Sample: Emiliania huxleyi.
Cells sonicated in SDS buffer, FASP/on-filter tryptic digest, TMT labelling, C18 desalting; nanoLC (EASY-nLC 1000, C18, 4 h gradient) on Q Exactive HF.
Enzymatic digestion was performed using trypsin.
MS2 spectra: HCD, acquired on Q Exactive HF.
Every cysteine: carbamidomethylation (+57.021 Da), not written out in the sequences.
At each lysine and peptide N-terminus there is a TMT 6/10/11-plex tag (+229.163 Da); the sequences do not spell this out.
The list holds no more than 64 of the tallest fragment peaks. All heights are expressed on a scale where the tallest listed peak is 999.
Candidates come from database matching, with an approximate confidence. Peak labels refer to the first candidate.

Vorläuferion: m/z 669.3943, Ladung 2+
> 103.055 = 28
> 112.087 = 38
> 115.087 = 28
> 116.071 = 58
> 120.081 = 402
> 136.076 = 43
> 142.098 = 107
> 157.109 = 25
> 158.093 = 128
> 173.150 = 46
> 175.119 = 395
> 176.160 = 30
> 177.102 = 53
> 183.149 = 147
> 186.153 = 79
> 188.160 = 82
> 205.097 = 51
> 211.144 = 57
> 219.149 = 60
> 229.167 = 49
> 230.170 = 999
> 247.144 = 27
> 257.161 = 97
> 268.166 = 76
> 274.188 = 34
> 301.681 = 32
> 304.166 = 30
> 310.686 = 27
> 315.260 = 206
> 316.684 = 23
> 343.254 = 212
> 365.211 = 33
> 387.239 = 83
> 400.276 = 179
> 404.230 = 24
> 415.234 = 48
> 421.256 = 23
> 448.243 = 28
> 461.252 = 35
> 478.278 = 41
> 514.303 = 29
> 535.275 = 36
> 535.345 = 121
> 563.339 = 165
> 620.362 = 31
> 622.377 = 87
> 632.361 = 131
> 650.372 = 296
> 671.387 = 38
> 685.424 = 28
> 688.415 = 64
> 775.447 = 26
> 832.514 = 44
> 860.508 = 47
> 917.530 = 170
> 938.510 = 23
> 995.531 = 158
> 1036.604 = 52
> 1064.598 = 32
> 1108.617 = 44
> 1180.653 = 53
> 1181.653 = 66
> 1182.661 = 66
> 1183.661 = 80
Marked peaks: Imm-R-NH3 112.087, Imm-F 120.081, Imm-Y 136.076, y1-H2O 157.109, y1-NH3 158.093, y1 175.119, int GF-CO 177.102, int PI-CO 183.149, int GF 205.097, int PI 211.144, int FV-CO 219.149, tag ion 230.170, int FV 247.144, y2-NH3 257.161, int PIG 268.166, y2 274.188, int GFV 304.166, a1 315.260, b1 343.254, b2 400.276, y3-NH3 404.230, int PIGF 415.234, y3 421.256, y4-NH3 461.252, y4 478.278, int PIGFV 514.303, a3 535.345, b3 563.339, a4 622.377, b4-H2O 632.361, b4 650.372, y6-NH3 671.387, y6 688.415, y7 775.447, a6 832.514, b6 860.508, b7 917.530, y8 938.510, y9 995.531, a8 1036.604, b8 1064.598
First choice: LGYSPIGFVR - 0.99
Modified residues: only the fixed ones
Formula: C61[13C]4H101N14[15N]O15
Calculated mass: 1336.7706 Da
Explained intensity: 81%
Stretches of unproven order: P5-I6